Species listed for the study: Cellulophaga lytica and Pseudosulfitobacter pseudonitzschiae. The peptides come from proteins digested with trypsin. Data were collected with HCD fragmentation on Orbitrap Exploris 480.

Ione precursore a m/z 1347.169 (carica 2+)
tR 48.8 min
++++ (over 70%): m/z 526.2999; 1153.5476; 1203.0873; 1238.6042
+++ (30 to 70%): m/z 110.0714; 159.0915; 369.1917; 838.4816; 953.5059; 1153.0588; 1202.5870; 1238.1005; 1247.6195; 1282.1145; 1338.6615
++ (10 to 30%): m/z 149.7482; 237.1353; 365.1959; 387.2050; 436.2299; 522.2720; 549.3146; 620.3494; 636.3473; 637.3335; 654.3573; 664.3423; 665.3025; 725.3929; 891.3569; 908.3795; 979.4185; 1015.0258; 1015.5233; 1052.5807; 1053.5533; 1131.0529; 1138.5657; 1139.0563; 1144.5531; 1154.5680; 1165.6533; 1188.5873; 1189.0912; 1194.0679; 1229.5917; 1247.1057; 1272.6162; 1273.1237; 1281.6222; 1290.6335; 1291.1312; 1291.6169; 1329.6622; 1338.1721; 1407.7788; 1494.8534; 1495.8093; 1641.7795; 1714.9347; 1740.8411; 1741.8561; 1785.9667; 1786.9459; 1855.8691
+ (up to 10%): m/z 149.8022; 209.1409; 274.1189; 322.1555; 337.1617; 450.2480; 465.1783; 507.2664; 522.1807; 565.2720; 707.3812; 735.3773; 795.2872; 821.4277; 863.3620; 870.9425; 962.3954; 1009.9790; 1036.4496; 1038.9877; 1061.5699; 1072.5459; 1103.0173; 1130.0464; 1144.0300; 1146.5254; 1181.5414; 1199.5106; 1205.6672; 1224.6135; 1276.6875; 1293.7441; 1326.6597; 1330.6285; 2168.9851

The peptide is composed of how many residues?
It contains 24 residues.

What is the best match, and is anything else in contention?
ISWYDNEAGYSNKLVDLAQHVASL - 0.99

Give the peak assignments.
mz,ion
110.0714,immonium H
159.0915,immonium W
209.1409,int. HV-CO
237.1353,int. HV
274.1189,int. SW
337.1617,int. AQH
365.1959,int. QHV
369.1917,b3-H2O
387.2050,b3
436.2299,int. AQHV
450.2480,int. LAQH
465.1783,int. WYD
526.2999,y5
636.3473,y6-H2O
637.3335,y6-NH3
654.3573,y6
665.3025,b5
707.3812,y7-H2O
725.3929,y7
838.4816,y8
891.3569,b7-NH3
908.3795,b7
953.5059,y9
962.3954,b8-NH3
979.4185,b8
1015.0258,y19 2+
1015.5233,y19 2+ isotope
1036.4496,b9
1052.5807,y10
1072.5459,y20 2+
1144.0300,b20-H2O 2+
1144.5531,b20-NH3 2+
1153.0588,b20 2+
1165.6533,y11
1194.0679,b21-NH3 2+
1199.5106,b10
1202.5870,b21 2+
1203.0873,b21 2+ isotope
1229.5917,b22-NH3 2+
1238.1005,b22 2+
1238.6042,y22-NH3 2+
1247.1057,y22 2+
1272.6162,b23-H2O 2+
1273.1237,b23-NH3 2+
1281.6222,b23 2+
1282.1145,y23-NH3 2+
1290.6335,y23 2+
1291.1312,y23 2+ isotope
1293.7441,y12
1338.1721,precursor-H2O 2+
1338.6615,precursor-NH3 2+
1407.7788,y13
1494.8534,y14
1641.7795,b14
1714.9347,y16
1740.8411,b15
1741.8561,b15 isotope
1785.9667,y17
1855.8691,b16

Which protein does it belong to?
Glyceraldehyde-3-phosphate dehydrogenase (Celly_2598, F0R9S0, Cellulophaga lytica), residues 310 to 333.

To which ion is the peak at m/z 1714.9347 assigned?
The ion at m/z 1714.9347 is y16, corresponding to the last 16 residues (GYSNKLVDLAQHVASL), charge 1+.

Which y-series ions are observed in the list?
y5, y6, y7, y8, y9, y10, y11, y12, y13, y14, y16, y17, y19, y20, y22 and y23.